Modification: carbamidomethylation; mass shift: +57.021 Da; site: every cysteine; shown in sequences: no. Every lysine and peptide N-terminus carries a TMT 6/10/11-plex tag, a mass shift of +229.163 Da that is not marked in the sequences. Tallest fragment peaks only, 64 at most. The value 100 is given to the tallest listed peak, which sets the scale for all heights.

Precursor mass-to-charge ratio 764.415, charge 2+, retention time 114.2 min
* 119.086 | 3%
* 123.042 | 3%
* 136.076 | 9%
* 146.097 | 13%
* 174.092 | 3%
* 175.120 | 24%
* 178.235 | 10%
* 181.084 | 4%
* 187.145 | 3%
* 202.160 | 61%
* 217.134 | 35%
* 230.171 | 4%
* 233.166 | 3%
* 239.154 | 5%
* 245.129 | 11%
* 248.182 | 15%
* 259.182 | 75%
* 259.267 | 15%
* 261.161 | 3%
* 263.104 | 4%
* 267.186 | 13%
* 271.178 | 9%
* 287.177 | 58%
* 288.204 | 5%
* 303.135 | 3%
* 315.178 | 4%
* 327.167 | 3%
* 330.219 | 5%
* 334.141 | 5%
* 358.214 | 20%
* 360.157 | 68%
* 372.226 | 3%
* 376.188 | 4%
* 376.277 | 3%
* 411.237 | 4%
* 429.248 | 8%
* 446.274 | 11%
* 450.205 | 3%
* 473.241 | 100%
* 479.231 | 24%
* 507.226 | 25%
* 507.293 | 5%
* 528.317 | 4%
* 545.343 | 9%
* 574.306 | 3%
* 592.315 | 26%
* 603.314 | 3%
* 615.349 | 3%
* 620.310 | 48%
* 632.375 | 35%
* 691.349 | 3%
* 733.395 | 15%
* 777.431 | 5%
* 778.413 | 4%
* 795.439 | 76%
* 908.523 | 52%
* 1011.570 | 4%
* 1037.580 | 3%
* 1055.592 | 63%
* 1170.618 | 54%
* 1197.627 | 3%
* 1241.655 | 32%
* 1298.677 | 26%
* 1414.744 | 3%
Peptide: GADFLYSVGTLR
Conf.: high, 90%
Mods: only the fixed ones | Theoretical neutral mass: 1526.8296 Da | Explained intensity: 36% | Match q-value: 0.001 | Protein match: Elongation factor G (fusA, P80868) | Protein's organism: Bacillus subtilis | Residues whose order the peaks leave open: G9-T10
Ion assignments:
136.076 immonium Y
175.120 y1
230.171 cleaved tag
271.178 y2-NH3
288.204 y2
334.141 internal ADF
372.226 y3-NH3
376.188 internal DFL
429.248 y4-NH3
446.274 y4
528.317 y5-NH3
545.343 y5
615.349 y6-NH3
632.375 y6
777.431 y7-H2O
778.413 y7-NH3
795.439 y7
908.523 y8
1037.580 y9-H2O
1055.592 y9
1170.618 y10
1241.655 y11

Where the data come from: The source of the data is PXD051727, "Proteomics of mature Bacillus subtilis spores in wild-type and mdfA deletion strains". Taxon: Bacillus subtilis PY79. The sample: strain: PY79; material: mature spores; extract: high pH reversed-phase peptide fraction; fraction: 7. Proteolysis: trypsin. Source instrument: Orbitrap Fusion.